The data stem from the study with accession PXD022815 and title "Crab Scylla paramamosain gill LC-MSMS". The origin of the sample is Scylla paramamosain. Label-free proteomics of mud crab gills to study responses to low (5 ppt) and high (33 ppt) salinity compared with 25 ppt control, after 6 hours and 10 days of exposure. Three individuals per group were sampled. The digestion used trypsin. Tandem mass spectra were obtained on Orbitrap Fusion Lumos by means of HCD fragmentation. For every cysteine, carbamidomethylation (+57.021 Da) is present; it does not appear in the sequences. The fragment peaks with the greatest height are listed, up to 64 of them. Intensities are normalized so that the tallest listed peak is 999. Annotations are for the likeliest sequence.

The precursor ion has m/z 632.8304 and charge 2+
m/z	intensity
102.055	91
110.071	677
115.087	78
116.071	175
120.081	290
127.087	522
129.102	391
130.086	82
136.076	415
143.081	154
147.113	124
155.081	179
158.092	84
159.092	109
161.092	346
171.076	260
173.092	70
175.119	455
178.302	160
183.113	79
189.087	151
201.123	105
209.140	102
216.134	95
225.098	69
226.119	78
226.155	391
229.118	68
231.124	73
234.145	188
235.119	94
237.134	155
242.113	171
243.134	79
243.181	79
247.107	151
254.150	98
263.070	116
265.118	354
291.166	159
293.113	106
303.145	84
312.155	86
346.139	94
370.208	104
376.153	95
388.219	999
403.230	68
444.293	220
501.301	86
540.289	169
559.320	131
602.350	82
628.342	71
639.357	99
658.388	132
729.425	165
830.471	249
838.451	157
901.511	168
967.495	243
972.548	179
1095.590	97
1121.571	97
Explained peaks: 175.119 [y_1 +R], 444.293 [y_4 +VIG], 559.320 [y_5 +D], 658.388 [y_6 +V], 729.425 [y_7 +A], 830.471 [y_8 +T], 901.511 [y_9 +A], 972.548 [y_10 +A], 293.113 [b_2 +EY], 158.092 [y_1-NH3], 346.139 [b_3-H2O], 102.055 [a_1], 265.118 [a_2], 136.076 [Imm-Y]
Interpretation: EYAATAVDVIGR [high]
Modified residues: none | Elemental formula: C55H89N15O19 | Theoretical neutral mass: 1263.6459 Da | Bond coverage: 8 of 11 | From protein: Glycerol-3-phosphate dehydrogenase (O3P69_020552, A0AAW0TMB9) | Protein positions: 574-585 | Taxon: Scylla paramamosain | Neutral mass: 1263.646 Da